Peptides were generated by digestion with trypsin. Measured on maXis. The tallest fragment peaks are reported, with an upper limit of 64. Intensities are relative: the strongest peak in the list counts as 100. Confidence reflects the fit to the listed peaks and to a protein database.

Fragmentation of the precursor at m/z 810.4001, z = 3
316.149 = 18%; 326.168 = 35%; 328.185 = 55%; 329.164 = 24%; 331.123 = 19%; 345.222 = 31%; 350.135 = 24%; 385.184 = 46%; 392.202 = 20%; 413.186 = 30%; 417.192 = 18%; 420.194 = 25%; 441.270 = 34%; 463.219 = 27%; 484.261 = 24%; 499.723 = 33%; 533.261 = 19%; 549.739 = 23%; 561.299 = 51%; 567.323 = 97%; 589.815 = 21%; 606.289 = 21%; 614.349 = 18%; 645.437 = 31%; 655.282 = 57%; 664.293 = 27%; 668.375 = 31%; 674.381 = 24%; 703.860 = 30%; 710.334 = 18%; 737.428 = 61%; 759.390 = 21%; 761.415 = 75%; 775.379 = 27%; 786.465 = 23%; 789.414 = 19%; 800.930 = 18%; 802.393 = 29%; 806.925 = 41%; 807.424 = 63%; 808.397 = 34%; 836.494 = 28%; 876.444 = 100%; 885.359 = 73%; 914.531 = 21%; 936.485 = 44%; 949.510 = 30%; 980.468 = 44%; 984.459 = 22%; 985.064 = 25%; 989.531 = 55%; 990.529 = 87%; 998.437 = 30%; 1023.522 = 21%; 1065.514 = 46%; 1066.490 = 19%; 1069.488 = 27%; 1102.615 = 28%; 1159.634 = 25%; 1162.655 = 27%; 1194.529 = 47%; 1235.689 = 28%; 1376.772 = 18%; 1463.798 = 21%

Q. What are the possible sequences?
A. {"HSTSIEDDLANSGILDSLTN[Deamidated]GLR": "95%"}

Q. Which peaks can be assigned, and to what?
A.
y3: 345.222
y5: 561.299
y6: 674.381
y7: 761.415
y8: 876.444
y9: 989.531
y10: 1102.615
y11: 1159.634
b4: 413.186
b8: 885.359
b9: 998.437
b9++: 499.723
b10: 1069.488
b13++: 664.293
b13-H2O++: 655.282
a4: 385.184
int(LDS): 316.149

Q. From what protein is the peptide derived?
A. Serine/threonine-protein kinase RUNKEL (RUK, F4JY37), residues 630 to 652 (other genes whose proteins hold it: 1).

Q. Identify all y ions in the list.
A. y3, y5, y6, y7, y8, y9, y10 and y11.

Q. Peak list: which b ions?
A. b4, b8, b9, b10 and b13.

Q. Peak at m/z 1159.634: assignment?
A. m/z 1159.634 is assigned as y11, that is, the last 11 residues (GILDSLTNGLR), charge 1+.